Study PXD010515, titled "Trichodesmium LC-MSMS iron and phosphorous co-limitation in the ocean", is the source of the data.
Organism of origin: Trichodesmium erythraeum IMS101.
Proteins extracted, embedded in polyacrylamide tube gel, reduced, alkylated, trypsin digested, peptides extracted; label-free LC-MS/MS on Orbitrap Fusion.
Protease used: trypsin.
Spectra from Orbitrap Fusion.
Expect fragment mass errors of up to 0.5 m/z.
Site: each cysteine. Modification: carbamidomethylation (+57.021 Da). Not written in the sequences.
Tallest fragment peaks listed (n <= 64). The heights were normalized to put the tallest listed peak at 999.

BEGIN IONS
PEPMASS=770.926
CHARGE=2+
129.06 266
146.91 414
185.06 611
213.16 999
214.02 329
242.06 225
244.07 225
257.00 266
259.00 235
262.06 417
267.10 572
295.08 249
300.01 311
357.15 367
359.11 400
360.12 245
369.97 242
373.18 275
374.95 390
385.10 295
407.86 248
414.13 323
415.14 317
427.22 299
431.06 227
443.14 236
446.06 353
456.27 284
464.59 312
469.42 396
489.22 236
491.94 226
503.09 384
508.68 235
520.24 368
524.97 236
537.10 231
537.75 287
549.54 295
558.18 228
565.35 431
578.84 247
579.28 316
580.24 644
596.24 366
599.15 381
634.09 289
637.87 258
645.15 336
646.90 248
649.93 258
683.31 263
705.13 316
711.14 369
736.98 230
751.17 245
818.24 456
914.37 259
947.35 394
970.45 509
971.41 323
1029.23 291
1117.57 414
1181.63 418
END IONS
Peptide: VLFFSEAINM[+15.9949]ILK [0.99]
Monoisotopic mass: 1539.8371 Da
Matched intensity: 23%
Backbone bonds with an ion: 8 of 12
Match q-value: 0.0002
Protein: Phthiocerol/phthiodiolone dimycocerosyl transferase (Tery_3214, Q10ZJ1)
Location: 325-337
Taxon: Trichodesmium erythraeum
Observed mass: 1539.837 Da
Residues the ladder does not order: V1-L2, F4-S5, A7-I8
Assignments: b2+ at 213.16, a2+ at 185.06, y7+ at 818.24, y10+ at 1181.63, y1+ at 146.91, y8+ at 947.35, y4+ at 520.24, y5+ at 634.09, y3+ at 373.18, y1-H2O+ at 129.06, b4-H2O+ at 489.22, y2-H2O+ at 242.06